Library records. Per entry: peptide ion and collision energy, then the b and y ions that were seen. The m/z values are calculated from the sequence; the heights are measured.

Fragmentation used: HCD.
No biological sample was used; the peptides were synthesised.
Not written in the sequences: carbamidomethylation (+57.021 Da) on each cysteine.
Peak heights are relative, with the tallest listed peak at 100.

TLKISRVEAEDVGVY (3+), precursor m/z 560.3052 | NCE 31
182.081 100 y1
215.139 8 b2
281.150 6 y2
343.234 1 b3
456.318 2 b4
464.285 2 b8^2
499.803 1 b9^2
564.325 7 b10^2
621.838 53 b11^2
671.372 9 b12^2
699.451 1 b6
699.883 51 b13^2
749.417 7 b14^2
798.520 1 b7
927.562 2 b8
998.599 1 b9
1127.642 3 b10
1242.669 4 b11
1398.759 11 b13

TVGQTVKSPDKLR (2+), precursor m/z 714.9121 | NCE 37
175.119 17 y1
201.123 24 b2
258.145 3 b3
288.203 3 y2
358.208 3 y6^2
386.203 4 b4
416.298 36 y3
422.256 4 y7^2
471.790 2 y8^2
487.251 3 b5
522.314 4 y9^2
531.325 2 y4
586.343 3 y10^2
614.854 18 y11^2
628.378 25 y5
664.388 3 y12^2
715.410 100 y6
801.446 3 b8
843.505 49 y7
942.573 23 y8
1043.621 29 y9
1171.679 2 y10
1228.701 23 y11

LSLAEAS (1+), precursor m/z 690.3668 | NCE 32
106.050 26 y1
177.087 33 y2
201.123 100 b2
306.130 14 y3
314.207 64 b3
377.167 17 y4
385.245 57 b4
490.251 7 y5
514.287 24 b5